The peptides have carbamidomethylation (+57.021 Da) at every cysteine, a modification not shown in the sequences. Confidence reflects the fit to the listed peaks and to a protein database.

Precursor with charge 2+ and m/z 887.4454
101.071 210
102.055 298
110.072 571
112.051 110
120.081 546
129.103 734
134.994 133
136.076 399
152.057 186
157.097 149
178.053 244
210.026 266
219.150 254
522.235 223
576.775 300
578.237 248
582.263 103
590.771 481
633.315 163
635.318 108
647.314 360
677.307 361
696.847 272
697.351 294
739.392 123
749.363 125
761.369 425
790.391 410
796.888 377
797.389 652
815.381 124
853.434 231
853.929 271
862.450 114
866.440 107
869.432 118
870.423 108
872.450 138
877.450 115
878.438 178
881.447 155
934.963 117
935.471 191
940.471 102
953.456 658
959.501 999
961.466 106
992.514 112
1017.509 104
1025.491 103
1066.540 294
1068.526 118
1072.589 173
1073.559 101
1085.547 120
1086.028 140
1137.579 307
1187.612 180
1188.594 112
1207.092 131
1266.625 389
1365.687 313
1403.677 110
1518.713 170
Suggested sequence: GVVDSEDLPLNISREM - 99%
Elemental formula: C74H124N20O28S
Precursor error: +8.3 ppm
Matched intensity: 24%
Bonds covered: 10 of 15
Termini: one end was not made by the enzyme
Order not fixed by the main ion series: G1-V2, S5-E6, S13-M16
Identified fragments:
102.055  E immonium
129.103  a2
157.097  b2
522.235  y4
635.318  y5
739.392  b14-H2O^2
749.363  y6
815.381  b8
862.450  y7
878.438  prec-H2O^2
959.501  y8
1072.589  y9
1187.612  y10
1403.677  y12
1518.713  y13

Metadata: In terms of species, the sample is from Homo sapiens. Lysates: urea lysis, methanol/chloroform peptide extraction; supernatants acidified. Reduction/alkylation, Oasis HLB SPE. Nano-LC C18 (Poroshell 50 cm), 95 min gradient, Orbitrap Exploris 480 DDA, stepped HCD. Recorded for this sample: genotype: wild type. Enzyme: trypsin. The spectra were recorded on Orbitrap Exploris 480.